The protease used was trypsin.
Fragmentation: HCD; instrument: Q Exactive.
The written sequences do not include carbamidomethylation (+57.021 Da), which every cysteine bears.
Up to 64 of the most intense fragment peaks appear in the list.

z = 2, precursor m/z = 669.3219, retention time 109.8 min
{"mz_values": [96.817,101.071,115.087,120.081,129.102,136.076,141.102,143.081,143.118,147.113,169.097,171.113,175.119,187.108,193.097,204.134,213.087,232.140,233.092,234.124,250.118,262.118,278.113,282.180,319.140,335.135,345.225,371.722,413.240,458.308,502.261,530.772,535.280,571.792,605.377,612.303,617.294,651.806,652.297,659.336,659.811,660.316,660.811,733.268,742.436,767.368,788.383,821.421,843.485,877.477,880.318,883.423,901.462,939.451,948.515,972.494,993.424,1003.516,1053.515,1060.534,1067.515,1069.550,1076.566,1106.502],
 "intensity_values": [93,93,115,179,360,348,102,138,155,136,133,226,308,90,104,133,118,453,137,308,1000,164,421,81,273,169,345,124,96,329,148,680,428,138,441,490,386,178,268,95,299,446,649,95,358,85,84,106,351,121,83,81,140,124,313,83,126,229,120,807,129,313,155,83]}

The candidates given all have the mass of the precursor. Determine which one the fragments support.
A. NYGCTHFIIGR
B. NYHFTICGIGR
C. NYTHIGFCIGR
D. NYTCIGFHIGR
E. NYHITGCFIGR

Candidate A: NYGCTHFIIGR. The b and y ions that match come to 18 for A, 9 for B, 9 for C, 9 for D and 9 for E.

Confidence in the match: 0.99
Peak identities: immonium F 120.081; immonium Y 136.076; int IG-CO 143.118; int IG 171.113; y1+ 175.119; y2+ 232.140; a2+ 250.118; b2+ 278.113; b3+ 335.135; y3+ 345.225; y6++ 371.722; y7-H2O++ 413.240; y4+ 458.308; y8++ 502.261; y9++ 530.772; y5+ 605.377; y10++ 612.303; p-H2O++ 660.316; p-NH3++ 660.811; b6+ 733.268; y6+ 742.436; y7+ 843.485; b8+ 993.424; y8+ 1003.516; y9+ 1060.534; b9+ 1106.502